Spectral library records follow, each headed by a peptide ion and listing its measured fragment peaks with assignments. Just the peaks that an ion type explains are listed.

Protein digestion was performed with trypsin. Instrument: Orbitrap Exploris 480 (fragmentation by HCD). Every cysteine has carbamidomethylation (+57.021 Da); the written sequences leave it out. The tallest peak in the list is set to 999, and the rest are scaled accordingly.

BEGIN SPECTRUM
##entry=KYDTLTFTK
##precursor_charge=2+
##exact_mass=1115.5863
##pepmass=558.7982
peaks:
(120.080 276) Imm-F
(129.102 999) y1-H2O
(130.086 159) y1-NH3
(136.075 322) Imm-Y
(147.112 314) y1
(230.149 44) y2-H2O
(248.160 113) y2
(311.171 99) b5++
(395.228 72) y3
(496.277 83) y4
(550.290 61) precursor-NH3++
(710.413 52) y6
(825.431 156) y7
(970.482 47) b8
(988.496 221) y8
END SPECTRUM
Est. probability: 0.99

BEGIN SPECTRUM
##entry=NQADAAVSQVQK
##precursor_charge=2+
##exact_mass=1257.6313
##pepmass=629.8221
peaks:
(129.102 98) y1-H2O
(130.086 53) y1-NH3
(147.112 174) y1
(198.087 96) internal-SQ-H2O
(215.114 86) a2
(216.097 147) internal-SQ
(225.097 44) b2-H2O
(226.082 726) b2-NH3
(228.133 83) internal-QV
(243.108 999) b2
(257.160 166) y2-H2O
(258.108 132) internal-ADA
(258.145 206) y2-NH3
(275.171 246) y2
(297.119 152) b3-NH3
(314.145 285) b3
(329.143 104) internal-ADAA
(357.175 80) internal-DAAV
(374.239 261) y3
(386.199 44) internal-AVSQ
(412.143 78) b4-NH3
(443.225 49) internal-SQVQ
(485.272 97) y4-NH3
(502.297 111) y4
(563.794 68) y11-H2O++
(589.328 666) y5
(688.396 416) y6
(759.433 395) y7
(830.469 322) y8
(945.496 550) y9
(1016.533 677) y10
(1127.569 49) y11-NH3
END SPECTRUM
Est. probability: 0.99